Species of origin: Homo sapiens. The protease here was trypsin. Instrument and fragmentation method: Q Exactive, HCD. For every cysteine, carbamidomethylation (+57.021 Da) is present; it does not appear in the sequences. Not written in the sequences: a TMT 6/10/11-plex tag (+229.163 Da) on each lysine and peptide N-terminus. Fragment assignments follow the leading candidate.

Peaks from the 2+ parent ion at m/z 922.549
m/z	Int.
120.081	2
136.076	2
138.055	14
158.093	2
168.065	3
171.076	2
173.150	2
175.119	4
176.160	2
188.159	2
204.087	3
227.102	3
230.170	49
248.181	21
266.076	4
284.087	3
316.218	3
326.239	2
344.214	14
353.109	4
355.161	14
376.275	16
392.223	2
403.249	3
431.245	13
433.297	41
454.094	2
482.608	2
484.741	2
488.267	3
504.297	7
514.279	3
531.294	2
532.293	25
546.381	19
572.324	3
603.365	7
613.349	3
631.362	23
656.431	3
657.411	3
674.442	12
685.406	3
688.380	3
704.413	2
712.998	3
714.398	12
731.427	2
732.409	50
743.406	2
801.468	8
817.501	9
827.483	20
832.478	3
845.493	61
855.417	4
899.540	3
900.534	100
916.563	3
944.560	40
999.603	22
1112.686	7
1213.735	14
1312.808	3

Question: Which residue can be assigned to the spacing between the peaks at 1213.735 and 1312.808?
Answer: A difference of 99.073 is observed; it matches valine (V), residue mass 99.068.

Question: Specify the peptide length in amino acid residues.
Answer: Length: 13 residues.

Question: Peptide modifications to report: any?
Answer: None to report.

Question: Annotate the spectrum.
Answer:
m/z 227.102: internal PE
m/z 230.170: cleaved tag
m/z 316.218: a1
m/z 344.214: b1
m/z 355.161: internal PEQ
m/z 376.275: y1
m/z 403.249: a2
m/z 431.245: b2
m/z 433.297: y2
m/z 504.297: a3
m/z 514.279: b3-H2O
m/z 532.293: b3
m/z 546.381: y3
m/z 603.365: a4
m/z 613.349: b4-H2O
m/z 631.362: b4
m/z 656.431: y4-H2O
m/z 657.411: y4-NH3
m/z 674.442: y4
m/z 704.413: a5
m/z 714.398: b5-H2O
m/z 732.409: b5
m/z 817.501: a6
m/z 827.483: b6-H2O
m/z 845.493: b6
m/z 900.534: y6
m/z 916.563: a7
m/z 944.560: b7
m/z 999.603: y7
m/z 1112.686: y8
m/z 1213.735: y9
m/z 1312.808: y10

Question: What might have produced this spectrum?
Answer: NSTVTLVPEQIGK
P(correct): 0.99

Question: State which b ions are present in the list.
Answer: b1, b2, b3, b4, b5, b6 and b7.

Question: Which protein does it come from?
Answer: TOM1-like protein 1 (TOM1L1, O75674), residues 192 to 204.